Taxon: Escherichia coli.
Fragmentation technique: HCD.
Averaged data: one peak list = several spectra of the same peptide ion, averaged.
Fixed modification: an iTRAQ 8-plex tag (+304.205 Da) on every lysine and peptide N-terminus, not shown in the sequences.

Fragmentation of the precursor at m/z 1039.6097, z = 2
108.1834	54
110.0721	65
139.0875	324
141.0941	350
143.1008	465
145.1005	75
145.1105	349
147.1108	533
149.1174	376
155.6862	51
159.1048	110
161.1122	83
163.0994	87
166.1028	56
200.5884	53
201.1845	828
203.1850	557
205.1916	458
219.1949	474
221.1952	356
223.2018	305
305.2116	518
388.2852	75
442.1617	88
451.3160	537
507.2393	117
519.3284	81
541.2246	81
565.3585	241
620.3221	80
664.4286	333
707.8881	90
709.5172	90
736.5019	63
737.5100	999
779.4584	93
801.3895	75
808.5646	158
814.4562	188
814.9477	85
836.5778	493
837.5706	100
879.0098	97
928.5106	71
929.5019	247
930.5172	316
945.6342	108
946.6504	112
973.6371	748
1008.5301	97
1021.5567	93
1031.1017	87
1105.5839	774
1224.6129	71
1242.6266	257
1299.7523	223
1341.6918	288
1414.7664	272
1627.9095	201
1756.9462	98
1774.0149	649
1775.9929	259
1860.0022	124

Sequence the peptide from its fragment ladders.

Precursor (2+) at m/z 1039.6097: neutral mass 2077.205 Da.

The y ladder begins at 19.018 (water plus a proton) and is read from the C-terminus:
y1 451.3160: +432.2982 = K(+304.21)
y2 565.3585: +114.0425 = N
y3 664.4286: +99.0701 = V
y4 779.4584: +115.0298 = D
y6 1008.5301: +229.0717 = a gap that may be D + N (this step gives no order)
y7 1105.5839: +97.0538 = P
y8 1242.6266: +137.0427 = H
y9 1341.6918: +99.0652 = V
Last y ion to MH+: 736.52 = K(+304.21) with the terminal +304.21

b ions in order from the N-terminus, measured from a proton (1.007):
b1 737.5100: +736.5027 = K(+304.21) with the terminal +304.21
b2 836.5778: +99.0678 = V
b3 973.6371: +137.0593 = H
b ion 1299.7523: +326.1152 = a mass that would fit Y + Y
b ion 1414.7664: +115.0141 = D
Delta mass, final b ion to full peptide (MH+ minus water): 645.44 = an unresolved gap

These singly charged ions give only part of the sequence: KVHP<gap 229.0717>DVNK.

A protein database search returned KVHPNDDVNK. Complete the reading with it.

Gap 229.0717 -> ND (229.070)
Calculated mass 2077.205 Da; observed 2077.205 Da.

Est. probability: 99%
Marked peaks: b_1 737.5100 | y_7 1105.5839 | b_3 973.6371 | y_1 451.3160 | whole tag 305.2116 | b_2 836.5778 | y_3 664.4286 | y_9 1341.6918 | b_7 1414.7664 | y_8 1242.6266 | y_2 565.3585 | b_6 1299.7523 | b_9 1627.9095 | b_9²⁺ 814.4562 | a_2 808.5646 | a_3 isotope 946.6504 | a_3 945.6342 | b_2 isotope 837.5706 | y_6 1008.5301 | y_4 779.4584 | a_1 709.5172 | b_7²⁺ 707.8881 | internal PNDD 442.1617 | precursor-NH3²⁺ 1031.1017 | b_9²⁺ isotope 814.9477 | internal PNDDV 541.2246 | y_8-H2O 1224.6129 | imm(H) 110.0721